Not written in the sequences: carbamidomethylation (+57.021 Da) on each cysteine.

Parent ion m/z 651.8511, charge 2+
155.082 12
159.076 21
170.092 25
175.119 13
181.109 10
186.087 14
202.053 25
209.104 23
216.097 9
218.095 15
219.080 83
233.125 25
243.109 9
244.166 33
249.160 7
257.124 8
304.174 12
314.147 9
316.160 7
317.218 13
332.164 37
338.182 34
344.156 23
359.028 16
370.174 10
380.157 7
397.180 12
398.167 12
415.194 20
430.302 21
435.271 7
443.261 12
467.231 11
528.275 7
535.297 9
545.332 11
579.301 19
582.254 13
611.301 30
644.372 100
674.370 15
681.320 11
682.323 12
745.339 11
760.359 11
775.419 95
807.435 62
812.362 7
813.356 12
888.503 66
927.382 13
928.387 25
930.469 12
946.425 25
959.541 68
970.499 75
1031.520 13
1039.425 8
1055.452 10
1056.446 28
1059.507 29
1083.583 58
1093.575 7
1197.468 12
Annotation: 317.22 = y3 +GIK; 430.30 = y4 +L; 545.33 = y5 +D; 674.37 = y6 +E; 775.42 = y7 +T; 888.50 = y8 +I; 959.54 = y9 +A; 159.08 = b2 +TG; 216.10 = b3 +G; 344.16 = b4 +Q; 415.19 = b5 +A; 528.28 = b6 +I; 535.30 = y10-H2O 2+; 397.18 = b5-H2O; 398.17 = b5-NH3; 316.16 = a4; 243.11 = internal-GGQ; 257.12 = internal-GQA; 314.15 = internal-GGQA
Likeliest peptide: TGGQAITEDLGIK
ID confidence: 99%
Modifications: none
Molecular formula: C55H95N15O21
Matched intensity: 30%
Cleavages seen: 9 of 12
Protein match: Chaperonin GroEL (groEL, O67943)
Taxon: Aquifex aeolicus
Order taken from the database: T1-G2, G11-K13

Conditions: Sampled organism(s): Aquifex aeolicus. Conditions of this sample: strain: VF5; material: cells; medium: SME mineral medium with thiosulfate under H2/CO2; time: late exponential phase; extract: total protein extract (5% SDS), S-Trap digestion. Protease used: trypsin. The fragmentation method was HCD, and the measurements were made on Q Exactive.